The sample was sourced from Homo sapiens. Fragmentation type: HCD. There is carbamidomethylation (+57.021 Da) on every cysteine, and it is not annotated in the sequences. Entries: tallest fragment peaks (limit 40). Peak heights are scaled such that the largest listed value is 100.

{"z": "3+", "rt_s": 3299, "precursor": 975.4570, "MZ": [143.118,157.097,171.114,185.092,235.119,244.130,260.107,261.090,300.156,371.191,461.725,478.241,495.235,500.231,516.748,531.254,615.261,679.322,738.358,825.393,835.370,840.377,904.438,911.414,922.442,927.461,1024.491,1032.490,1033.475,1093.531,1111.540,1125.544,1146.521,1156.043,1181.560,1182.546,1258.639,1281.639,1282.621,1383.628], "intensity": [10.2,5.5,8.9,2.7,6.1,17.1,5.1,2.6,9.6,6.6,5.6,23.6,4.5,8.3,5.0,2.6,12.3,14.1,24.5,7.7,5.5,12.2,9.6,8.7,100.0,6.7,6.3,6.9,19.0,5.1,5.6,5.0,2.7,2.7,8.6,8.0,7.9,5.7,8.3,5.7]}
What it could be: {"GLEAEDPGAALTGVMETTMQPSPYPHPQ": 0.99}
Chemical formula: C126H194N32O44S2 | Bonds covered: 18 of 27 | From protein: Interferon-inducible GTPase 5 (IRGC, Q6NXR0) | Position in protein: 76-103 | Observed mass: 2923.349 Da
Matched peaks: 922.442 -> y8, 738.358 -> y6, 478.241 -> y4, 1033.475 -> y9-17, 244.130 -> y2, 679.322 -> PSPYPH internal, 615.261 -> b6, 840.377 -> b9, 143.118 -> a2, 904.438 -> y8-18, 300.156 -> b3, 171.114 -> b2, 911.414 -> b10, 1181.560 -> y10, 500.231 -> b5, 1182.546 -> b13, 825.393 -> y7, 1032.490 -> y9-18, 371.191 -> b4, 1024.491 -> b11, 235.119 -> PH internal, 1281.639 -> b14, 1383.628 -> y12, 461.725 -> y8(2+), 157.097 -> GV internal, 260.107 -> MQ internal, 1125.544 -> b12, 516.748 -> y9-18(2+), 495.235 -> PYPH internal, 1146.521 -> y22-18(2+), 185.092 -> PS internal, 261.090 -> ME internal